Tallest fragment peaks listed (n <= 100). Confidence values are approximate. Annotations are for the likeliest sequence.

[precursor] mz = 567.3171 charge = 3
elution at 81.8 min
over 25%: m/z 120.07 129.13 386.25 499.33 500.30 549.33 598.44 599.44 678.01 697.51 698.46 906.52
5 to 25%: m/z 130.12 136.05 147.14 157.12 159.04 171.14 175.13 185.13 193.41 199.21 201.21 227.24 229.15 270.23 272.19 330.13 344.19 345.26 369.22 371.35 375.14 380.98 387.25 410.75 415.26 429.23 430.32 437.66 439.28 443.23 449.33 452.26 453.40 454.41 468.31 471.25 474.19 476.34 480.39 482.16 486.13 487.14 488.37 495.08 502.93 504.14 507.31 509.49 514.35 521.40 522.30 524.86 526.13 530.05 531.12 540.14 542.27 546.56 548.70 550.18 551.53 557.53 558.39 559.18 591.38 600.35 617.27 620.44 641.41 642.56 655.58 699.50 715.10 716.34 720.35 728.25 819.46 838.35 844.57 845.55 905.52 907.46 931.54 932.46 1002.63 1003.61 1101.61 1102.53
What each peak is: y1 = 175.13 | y3 = 386.25 | y4 = 499.33 | y5 = 598.44 | y6 = 697.51 | y7 = 844.57 | y8 = 931.54 | y9 = 1002.63 | y10 = 1101.61 | y10^2+ = 551.53 | b2 = 157.12 | b3 = 270.23 | y2-NH3 = 272.19 | y3-NH3 = 369.22 | a2 = 129.13 | immonium F = 120.07 | y3 iso1 = 387.25 | y7 iso1 = 845.55 | y8 iso1 = 932.46
Proposed peptide: GVIDDVVASFVVLPNR
Est. probability: 99%
Competing matches: n/a
Modified residues: none | Calculated mass: 1698.9305 Da | Matched intensity: 35% | Bond coverage: 11 of 15 | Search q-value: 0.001 | Measured neutral mass: 1698.929 Da | Stretches of unproven order: G1-V2, D4-V6, P14-N15

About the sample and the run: Species of origin: Exaiptasia diaphana. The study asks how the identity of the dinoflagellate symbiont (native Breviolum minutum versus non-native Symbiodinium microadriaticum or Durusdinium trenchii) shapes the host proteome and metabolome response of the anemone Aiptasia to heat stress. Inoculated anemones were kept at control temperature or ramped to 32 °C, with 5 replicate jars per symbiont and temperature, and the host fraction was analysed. Sample details: material: host tissue fraction (symbionts removed). The proteins were cleaved with trypsin. The instrument in this experiment was Orbitrap Fusion Lumos; ions were fragmented by HCD. Fragment m/z values are accurate only to about 0.5.